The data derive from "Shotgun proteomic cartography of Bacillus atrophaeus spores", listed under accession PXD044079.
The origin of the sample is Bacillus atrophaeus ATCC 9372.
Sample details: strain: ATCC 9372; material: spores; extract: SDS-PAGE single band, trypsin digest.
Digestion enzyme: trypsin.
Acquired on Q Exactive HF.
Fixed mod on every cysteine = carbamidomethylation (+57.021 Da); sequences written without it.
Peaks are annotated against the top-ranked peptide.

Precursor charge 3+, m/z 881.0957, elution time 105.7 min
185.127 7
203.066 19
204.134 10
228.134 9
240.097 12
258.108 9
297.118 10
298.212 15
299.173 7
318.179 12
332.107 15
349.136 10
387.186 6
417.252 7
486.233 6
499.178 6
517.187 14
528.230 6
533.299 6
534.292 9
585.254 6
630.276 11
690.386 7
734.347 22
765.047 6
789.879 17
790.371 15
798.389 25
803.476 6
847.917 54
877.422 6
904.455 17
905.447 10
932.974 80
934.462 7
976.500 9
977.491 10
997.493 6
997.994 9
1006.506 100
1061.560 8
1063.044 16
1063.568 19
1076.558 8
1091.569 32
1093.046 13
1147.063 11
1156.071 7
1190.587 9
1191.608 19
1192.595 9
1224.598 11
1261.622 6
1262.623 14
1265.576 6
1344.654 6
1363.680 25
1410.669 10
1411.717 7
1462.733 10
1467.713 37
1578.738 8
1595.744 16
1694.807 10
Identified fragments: [(534.292, "y5"), (690.386, "y6 +R"), (803.476, "y7 +L"), (1061.560, "y9 +EE"), (1224.598, "y10 +Y"), (1410.669, "y12 +GE"), (1467.713, "y13 +G"), (734.347, "y13++"), (1595.744, "y14 +Q"), (798.389, "y14++"), (1694.807, "y15 +V"), (847.917, "y15++"), (904.455, "y16++ +I"), (932.974, "y17++ +G"), (1006.506, "y18++ +F"), (1063.044, "y19++ +L"), (1091.569, "y20++ +G"), (203.066, "b2 +SD"), (332.107, "b3 +E"), (517.187, "b5 +QG"), (630.276, "b6 +L"), (1578.738, "y14-NH3"), (789.879, "y14-NH3++"), (997.493, "y18-H2O++"), (997.994, "y18-NH3++"), (1147.063, "y21-NH3++"), (499.178, "b5-H2O"), (228.134, "int VQ"), (240.097, "int EQ-H2O"), (258.108, "int EQ"), (299.173, "int QGL"), (318.179, "int GLF")]
Matches:
  SDEQGLFGIVQGGEYEELRTQSAK (99%)
Modifications: none
Formula: C113H177N31O42
Precursor error: -0.6 ppm
Intensity explained: 67%
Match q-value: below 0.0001
From protein: Queuine tRNA-ribosyltransferase (tgt, A0ABM5LZK4)
Protein positions: 183-206
Taxon: Bacillus atrophaeus
Residues whose order the peaks leave open: S1-D2, G13-E14, T20-K24